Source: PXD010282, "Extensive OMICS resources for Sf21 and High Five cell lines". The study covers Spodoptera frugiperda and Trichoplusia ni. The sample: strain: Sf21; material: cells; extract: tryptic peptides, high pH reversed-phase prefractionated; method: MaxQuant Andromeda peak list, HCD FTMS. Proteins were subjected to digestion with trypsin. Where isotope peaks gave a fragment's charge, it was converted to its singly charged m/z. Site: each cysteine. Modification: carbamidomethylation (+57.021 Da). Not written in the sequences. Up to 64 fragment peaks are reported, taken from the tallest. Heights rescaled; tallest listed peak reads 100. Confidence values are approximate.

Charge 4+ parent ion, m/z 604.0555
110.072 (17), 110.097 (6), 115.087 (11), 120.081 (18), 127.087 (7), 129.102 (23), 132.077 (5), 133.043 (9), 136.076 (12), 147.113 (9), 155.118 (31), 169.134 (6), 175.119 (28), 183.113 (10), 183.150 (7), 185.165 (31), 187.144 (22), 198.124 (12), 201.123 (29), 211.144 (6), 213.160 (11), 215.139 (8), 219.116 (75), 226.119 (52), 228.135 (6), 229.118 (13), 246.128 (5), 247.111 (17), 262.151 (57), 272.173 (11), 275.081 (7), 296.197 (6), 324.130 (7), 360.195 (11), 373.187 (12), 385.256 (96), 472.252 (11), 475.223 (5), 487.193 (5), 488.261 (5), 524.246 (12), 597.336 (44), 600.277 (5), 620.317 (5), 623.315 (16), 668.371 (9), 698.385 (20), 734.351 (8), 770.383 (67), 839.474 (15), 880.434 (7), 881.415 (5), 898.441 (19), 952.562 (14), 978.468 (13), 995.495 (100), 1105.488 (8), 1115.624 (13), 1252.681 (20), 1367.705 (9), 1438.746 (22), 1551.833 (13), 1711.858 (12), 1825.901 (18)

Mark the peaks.
immonium H 110.072
immonium C(cam) 133.043
immonium Y 136.076
y1 175.119
b2-CH4SO 183.113
a2 219.116
b2 247.111
b3-CH4SO 296.197
int(ADH) 324.130
b3 360.195
y3 385.256
b4 475.223
int(ADHY) 487.193
y5 597.336
y7 839.474
y8 952.562
y9 1115.624
y10 1252.681
y11 1367.705
y12 1438.746
y13 1551.833
y14 1711.858
y15 1825.901

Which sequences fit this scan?
M[Oxidation]VLDINCIADHYINKPDPIR
Match confidence: 0.99